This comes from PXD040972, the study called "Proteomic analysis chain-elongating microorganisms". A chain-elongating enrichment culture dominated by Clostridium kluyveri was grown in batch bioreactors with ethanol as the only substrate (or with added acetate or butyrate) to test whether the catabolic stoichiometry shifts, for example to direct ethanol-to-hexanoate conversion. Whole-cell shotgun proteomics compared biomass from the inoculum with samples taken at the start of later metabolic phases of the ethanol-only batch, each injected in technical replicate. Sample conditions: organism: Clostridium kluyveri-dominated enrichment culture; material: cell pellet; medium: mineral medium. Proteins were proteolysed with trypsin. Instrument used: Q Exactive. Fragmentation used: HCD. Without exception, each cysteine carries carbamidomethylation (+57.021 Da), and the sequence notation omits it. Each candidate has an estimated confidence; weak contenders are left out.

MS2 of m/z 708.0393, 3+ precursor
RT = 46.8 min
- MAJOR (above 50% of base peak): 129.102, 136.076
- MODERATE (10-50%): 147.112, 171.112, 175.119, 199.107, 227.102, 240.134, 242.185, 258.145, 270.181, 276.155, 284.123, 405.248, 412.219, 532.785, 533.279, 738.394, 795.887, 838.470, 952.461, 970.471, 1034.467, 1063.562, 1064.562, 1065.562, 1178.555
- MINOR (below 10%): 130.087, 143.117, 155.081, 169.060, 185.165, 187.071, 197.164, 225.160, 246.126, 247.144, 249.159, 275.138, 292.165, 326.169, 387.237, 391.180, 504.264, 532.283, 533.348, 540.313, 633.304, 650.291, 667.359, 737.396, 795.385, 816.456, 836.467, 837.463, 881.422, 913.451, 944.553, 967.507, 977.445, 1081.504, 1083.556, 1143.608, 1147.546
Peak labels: y1 147.112, y2 276.155, y3 391.180, y4 504.264, y5 633.304, y7 881.422, y8 952.461, y9 1081.504, y10 1178.555, y14++ 795.385, b2 292.165, b3 405.248, b4 533.348, b7 816.456, b8 944.553, y1-H2O 129.102, y1-NH3 130.087, y2-H2O 258.145, b2-NH3 275.138, b3-H2O 387.237, int(PGE) 284.123, int(KPGE) 412.219, imm(Y) 136.076, y14++ 13C 795.887
Possible peptides:
#1 KYLKPGEKPEATFELDEK 0.99
Mods: none | Molecular formula: C97H152N22O31 | Intensity explained: 47% | Cleavages seen: 13 of 17 | Measured neutral mass: 2121.096 Da | Residues the ladder does not order: K1-Y2, P5-E7, T12-F13